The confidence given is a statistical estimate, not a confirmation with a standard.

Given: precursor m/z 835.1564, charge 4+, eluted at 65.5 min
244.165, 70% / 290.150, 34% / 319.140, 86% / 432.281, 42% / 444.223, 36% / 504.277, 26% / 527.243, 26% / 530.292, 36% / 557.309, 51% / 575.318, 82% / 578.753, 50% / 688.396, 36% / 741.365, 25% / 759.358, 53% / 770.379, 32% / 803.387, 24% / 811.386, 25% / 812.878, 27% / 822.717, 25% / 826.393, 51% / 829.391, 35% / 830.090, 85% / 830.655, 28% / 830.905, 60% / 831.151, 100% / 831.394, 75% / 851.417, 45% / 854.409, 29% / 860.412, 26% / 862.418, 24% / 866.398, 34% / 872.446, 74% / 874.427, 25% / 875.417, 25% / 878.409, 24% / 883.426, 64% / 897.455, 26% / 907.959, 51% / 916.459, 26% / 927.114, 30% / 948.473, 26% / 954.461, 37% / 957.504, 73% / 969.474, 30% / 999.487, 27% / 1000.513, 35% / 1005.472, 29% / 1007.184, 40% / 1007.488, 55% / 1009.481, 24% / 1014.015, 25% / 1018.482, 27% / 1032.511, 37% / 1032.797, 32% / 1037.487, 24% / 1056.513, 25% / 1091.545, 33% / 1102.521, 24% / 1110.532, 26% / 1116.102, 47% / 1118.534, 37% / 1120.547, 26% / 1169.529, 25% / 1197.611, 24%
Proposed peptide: NGFIQSLKDDPSQSANVLGEAQKLNDSQAPK with a potassium ion in place of a proton (+37.956 Da) (unlocalised) (prob. 40%)
Measured neutral mass: 3336.596 Da
Peak annotations: 831.151 -> precursor-NH3^4 13C | 319.140 -> b3 | 872.446 -> y8 | 244.165 -> y2 | 830.905 -> precursor-NH3^4 | 759.358 -> y7 | 954.461 -> y18^2 | 1118.534 -> b10 | 530.292 -> y5 | 969.474 -> y27^3 | 830.655 -> precursor-H2O^4 | 1018.482 -> y19^2 | 860.412 -> b24^3 | 1110.532 -> y21^2 | 741.365 -> y7-H2O | 875.417 -> y16^2 | 822.717 -> b23^3 | 1169.529 -> b22^2 | 1197.611 -> b11-H2O | 1009.481 -> y19-H2O^2

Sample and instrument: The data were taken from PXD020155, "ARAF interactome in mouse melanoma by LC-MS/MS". This one is from Mus musculus. The proteins had been digested by trypsin. Spectra were recorded on Q Exactive HF-X using HCD fragmentation.